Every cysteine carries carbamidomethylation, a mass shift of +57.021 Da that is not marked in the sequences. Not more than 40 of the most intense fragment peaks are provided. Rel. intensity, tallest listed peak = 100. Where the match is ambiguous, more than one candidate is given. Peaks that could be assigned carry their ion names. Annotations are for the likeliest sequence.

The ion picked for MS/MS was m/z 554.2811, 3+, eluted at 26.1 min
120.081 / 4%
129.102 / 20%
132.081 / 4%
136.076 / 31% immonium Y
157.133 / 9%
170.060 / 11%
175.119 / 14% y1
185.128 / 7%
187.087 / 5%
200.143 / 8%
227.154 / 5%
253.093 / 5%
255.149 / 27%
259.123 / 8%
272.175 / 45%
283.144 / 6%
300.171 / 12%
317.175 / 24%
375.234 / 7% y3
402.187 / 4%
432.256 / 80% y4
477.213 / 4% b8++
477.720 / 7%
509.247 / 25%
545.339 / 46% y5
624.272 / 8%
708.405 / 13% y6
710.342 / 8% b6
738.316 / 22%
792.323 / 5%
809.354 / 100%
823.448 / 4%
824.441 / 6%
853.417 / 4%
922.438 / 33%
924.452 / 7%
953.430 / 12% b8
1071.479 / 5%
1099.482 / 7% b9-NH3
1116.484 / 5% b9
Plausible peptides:
* LKDHTDQDYLGSLR (prob. 0.90)
PTMs: none
Share of listed intensity explained: 35%
Bond coverage: 6 of 13
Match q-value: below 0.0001
Species: Sordaria macrospora
Neutral mass: 1659.821 Da
Order not fixed by the main ion series: L1-D6, Q7-D8, S12-L13

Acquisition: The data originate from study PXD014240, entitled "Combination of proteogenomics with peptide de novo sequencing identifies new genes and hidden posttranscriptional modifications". Sample origin: Sordaria macrospora. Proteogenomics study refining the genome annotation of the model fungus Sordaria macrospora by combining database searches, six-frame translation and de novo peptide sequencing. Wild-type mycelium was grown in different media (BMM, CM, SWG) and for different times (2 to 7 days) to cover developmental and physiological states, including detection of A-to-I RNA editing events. The sample: strain: R19027 (wild type); genotype: wild type; genome: PRJNA391581; material: mycelium; time: 7 days; medium: BMM liquid medium; method: trypsin digestion, pH 8. Enzymatic digestion was performed using trypsin.